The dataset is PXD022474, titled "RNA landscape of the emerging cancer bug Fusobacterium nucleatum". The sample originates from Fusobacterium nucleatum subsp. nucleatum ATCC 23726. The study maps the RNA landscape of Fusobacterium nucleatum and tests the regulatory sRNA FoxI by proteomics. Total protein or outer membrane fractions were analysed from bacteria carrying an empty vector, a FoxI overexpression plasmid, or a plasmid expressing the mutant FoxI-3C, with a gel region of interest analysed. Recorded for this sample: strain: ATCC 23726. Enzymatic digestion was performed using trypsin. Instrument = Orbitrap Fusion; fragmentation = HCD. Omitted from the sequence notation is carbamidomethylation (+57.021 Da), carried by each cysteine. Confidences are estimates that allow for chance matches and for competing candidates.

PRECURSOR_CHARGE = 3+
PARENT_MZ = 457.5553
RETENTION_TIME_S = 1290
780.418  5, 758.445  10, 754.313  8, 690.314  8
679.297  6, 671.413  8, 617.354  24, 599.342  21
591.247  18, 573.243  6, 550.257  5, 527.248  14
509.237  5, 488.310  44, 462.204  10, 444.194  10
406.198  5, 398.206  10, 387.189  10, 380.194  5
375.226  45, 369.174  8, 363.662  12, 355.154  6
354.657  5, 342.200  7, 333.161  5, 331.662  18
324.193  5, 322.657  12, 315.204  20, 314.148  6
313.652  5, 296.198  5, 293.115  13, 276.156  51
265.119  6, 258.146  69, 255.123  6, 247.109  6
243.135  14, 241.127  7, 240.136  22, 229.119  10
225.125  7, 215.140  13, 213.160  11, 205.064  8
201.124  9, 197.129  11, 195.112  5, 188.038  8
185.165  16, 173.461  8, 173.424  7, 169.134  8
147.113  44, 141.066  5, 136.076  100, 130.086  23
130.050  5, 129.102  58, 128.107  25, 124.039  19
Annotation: 147.11 (y1+); 276.16 (y2+); 375.23 (y3+); 488.31 (y4+); 617.35 (y5+); 780.42 (y6+); 205.06 (b2+); 333.16 (b3+); 462.20 (b4+); 591.25 (b5+); 754.31 (b6+); 129.10 (y1-H2O+); 130.09 (y1-NH3+); 258.15 (y2-H2O+); 599.34 (y5-H2O+); 141.07 (b2-CH4SO+); 398.21 (b4-CH4SO+); 444.19 (b4-H2O+); 527.25 (b5-CH4SO+); 573.24 (b5-H2O+); 690.31 (b6-CH4SO+); 185.17 (int LV-CO); 201.12 (int VE-CO); 213.16 (int LV); 215.14 (int EL-CO); 225.13 (int EL-H2O); 229.12 (int VE); 243.14 (int EL); 265.12 (int EY-CO); 293.12 (int EY); 387.19 (int KEE); 406.20 (int YEL); 550.26 (int KEEY); 136.08 (immonium Y)
Assignment: GM(ox)KEEYELVEK - high, 99%
Mods: oxidation on M2
Calculated monoisotopic mass: 1369.6435 Da
Error: +0.4 ppm
Matched intensity: 71%
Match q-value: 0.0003
Species: Fusobacterium nucleatum
Precursor neutral mass: 1369.644 Da
Order taken from the database: G1-M2